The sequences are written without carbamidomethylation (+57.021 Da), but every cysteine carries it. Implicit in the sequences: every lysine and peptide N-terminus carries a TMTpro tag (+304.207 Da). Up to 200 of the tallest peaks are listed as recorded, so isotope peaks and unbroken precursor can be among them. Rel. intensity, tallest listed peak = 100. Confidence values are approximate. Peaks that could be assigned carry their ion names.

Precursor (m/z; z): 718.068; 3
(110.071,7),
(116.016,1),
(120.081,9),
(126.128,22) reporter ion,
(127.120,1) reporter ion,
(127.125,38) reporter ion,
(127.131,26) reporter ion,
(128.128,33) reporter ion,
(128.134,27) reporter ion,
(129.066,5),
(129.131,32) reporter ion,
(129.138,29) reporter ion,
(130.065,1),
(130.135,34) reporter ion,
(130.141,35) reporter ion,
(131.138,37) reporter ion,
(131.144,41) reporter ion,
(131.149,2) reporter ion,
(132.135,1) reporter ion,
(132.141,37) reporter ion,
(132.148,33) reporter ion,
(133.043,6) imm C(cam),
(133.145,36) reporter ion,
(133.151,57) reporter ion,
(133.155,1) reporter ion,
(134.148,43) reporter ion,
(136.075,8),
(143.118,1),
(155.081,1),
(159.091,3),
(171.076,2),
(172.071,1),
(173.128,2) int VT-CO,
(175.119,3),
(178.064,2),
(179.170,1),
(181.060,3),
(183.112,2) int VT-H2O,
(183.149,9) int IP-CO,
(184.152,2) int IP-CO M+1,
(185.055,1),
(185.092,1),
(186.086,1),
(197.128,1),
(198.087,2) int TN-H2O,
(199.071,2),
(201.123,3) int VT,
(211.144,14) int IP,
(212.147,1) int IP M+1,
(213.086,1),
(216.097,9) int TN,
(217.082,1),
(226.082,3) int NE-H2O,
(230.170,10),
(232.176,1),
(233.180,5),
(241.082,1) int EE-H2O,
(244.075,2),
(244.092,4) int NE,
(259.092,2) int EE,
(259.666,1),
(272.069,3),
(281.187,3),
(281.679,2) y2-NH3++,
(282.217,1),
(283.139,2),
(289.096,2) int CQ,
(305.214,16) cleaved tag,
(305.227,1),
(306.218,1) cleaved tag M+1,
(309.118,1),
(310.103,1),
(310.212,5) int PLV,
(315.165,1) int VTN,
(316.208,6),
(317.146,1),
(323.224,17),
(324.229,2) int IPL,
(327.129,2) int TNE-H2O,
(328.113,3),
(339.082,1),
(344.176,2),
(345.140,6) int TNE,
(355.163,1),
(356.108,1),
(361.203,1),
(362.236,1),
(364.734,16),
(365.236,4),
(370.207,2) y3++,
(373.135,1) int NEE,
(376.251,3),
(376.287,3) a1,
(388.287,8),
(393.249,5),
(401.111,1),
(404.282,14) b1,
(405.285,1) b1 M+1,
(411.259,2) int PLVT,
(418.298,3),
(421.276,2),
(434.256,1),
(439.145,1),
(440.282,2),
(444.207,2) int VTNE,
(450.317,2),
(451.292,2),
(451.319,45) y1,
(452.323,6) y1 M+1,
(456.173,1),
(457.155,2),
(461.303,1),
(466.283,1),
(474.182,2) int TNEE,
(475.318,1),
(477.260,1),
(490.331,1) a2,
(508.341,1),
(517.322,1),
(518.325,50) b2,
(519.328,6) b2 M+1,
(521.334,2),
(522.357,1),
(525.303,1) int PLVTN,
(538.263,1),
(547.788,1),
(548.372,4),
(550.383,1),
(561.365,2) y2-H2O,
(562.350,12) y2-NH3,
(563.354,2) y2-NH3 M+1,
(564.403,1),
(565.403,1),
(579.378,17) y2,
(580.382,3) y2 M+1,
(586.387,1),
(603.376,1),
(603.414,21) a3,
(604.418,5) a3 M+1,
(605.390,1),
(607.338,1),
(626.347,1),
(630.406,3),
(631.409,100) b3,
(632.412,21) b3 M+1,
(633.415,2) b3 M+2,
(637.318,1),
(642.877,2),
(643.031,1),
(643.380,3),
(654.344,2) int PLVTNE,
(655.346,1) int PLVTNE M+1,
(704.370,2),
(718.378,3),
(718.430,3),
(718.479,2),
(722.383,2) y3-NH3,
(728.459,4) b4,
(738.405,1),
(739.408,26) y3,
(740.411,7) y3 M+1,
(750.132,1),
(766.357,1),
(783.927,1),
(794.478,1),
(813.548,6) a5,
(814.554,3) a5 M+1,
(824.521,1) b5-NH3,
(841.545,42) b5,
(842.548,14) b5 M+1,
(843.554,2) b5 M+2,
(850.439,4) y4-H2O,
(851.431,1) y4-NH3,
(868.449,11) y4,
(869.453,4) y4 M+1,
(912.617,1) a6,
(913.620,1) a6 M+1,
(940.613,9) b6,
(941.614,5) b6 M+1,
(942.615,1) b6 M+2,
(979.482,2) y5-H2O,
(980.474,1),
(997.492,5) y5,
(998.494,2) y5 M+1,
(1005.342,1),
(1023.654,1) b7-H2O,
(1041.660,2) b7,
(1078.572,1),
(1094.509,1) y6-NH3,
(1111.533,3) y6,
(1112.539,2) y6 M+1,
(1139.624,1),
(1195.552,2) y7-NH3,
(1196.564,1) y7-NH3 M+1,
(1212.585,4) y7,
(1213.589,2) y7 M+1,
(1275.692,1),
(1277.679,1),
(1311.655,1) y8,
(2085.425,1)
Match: VNIPLVTNEECQK - 0.99
Modified residues: only the fixed ones; Molecular formula: C81[13C]14H160N20[15N]4O29S; Calculated monoisotopic mass: 2151.1855 Da; Neutral mass: 2151.182 Da; Residues whose order the peaks leave open: none

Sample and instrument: The sample originates from Homo sapiens. Digested with trypsin. The peptide ions were fragmented by HCD; the mass spectrometer was Orbitrap Exploris 480.